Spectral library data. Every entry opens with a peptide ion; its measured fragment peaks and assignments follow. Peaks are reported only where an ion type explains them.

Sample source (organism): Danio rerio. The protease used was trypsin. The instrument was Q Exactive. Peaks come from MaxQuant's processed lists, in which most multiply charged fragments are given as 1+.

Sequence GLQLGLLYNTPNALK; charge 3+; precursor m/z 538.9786
101.071 41 imm. Q
129.102 32 y(1)-H2O+
130.086 19 y(1)-NH3+
136.076 100 imm. Y
143.118 76 a(2)+
147.113 43 y(1)+
171.113 40 b(2)+
199.180 6 internal LL-CO
212.103 10 internal PN
214.154 7 internal LQ-CO
216.097 4 internal NT
227.176 5 internal LL
242.150 12 internal LQ
249.159 8 internal LY-CO
260.196 8 y(2)+
277.153 5 internal LY
278.113 8 internal YN
283.140 21 internal PNA
284.197 18 internal LGL
299.170 29 b(3)+
390.236 9 internal LLY
395.228 8 b(4)-NH3+
396.225 9 internal PNAL
412.255 5 b(4)+
445.275 6 y(4)+
452.247 9 b(5)-NH3+
469.276 5 b(5)+
542.329 67 y(5)+
582.358 10 b(6)+
643.376 16 y(6)+
739.410 19 y(7)-H2O+
757.420 33 y(7)+
902.476 8 y(8)-H2O+
903.462 15 y(8)-NH3+
920.483 22 y(8)+
Estimated confidence: 99%

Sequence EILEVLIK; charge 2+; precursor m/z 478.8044
102.055 11 a(1)+
129.102 25 y(1)-H2O+
130.086 24 y(1)-NH3+
147.113 50 y(1)+
185.165 6 internal VL-CO
199.180 12 internal IL-CO
201.123 13 internal EV-CO
213.159 14 internal VL
215.139 100 a(2)+
225.124 7 b(2)-H2O+
227.175 5 internal IL
229.119 11 internal EV
243.134 55 b(2)+
260.197 46 y(2)+
324.189 8 internal LEV-H2O
338.208 18 b(3)-H2O+
342.201 50 internal LEV
356.220 4 b(3)+
357.740 3 y(6)++
373.280 30 y(3)+
455.286 22 internal ILEV
467.251 13 b(4)-H2O+
472.348 44 y(4)+
583.381 12 y(5)-H2O+
601.391 55 y(5)+
714.475 66 y(6)+
Estimated confidence: 99%

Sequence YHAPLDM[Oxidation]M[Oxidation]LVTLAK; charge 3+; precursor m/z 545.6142
110.071 23 imm. H
129.102 54 y(1)-H2O+
130.087 36 y(1)-NH3+
136.076 29 imm. Y
147.112 49 y(1)+
185.128 8 internal LA
187.144 18 internal TL-CO
200.139 16 y(2)-H2O+
201.124 7 y(2)-NH3+
209.105 6 internal HA
215.139 16 internal TL
218.150 48 y(2)+
263.070 14 internal DM[Oxidation]
273.135 13 a(2)+
286.175 6 internal TLA
301.129 100 b(2)+
326.171 10 internal PLD
331.234 17 y(3)+
372.166 95 b(3)+
397.207 6 internal APLD
432.283 42 y(4)+
531.350 66 y(5)+
582.301 17 b(5)+
644.433 41 y(6)+
697.322 38 b(6)+
727.466 7 y(7)-CH4SO+
844.365 72 b(7)+
1199.662 13 y(11)-CH4SO+
Estimated confidence: 99%

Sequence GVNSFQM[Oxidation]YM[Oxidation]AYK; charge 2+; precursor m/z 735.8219
101.071 14 imm. Q
120.081 61 imm. F
129.102 100 a(2)+
130.086 23 y(1)-NH3+
136.076 38 imm. Y
147.113 39 y(1)+
157.097 39 b(2)+
271.140 15 b(3)+
310.175 12 y(2)+
381.214 16 y(3)+
528.252 12 y(4)+
627.309 8 y(5)-CH4SO+
691.308 16 y(5)+
774.345 15 y(6)-CH4SO+
838.347 16 y(6)+
902.402 26 y(7)-CH4SO+
966.404 17 y(7)+
1049.471 16 y(8)-CH4SO+
1113.460 16 y(8)+
1136.500 12 y(9)-CH4SO+
Estimated confidence: 99%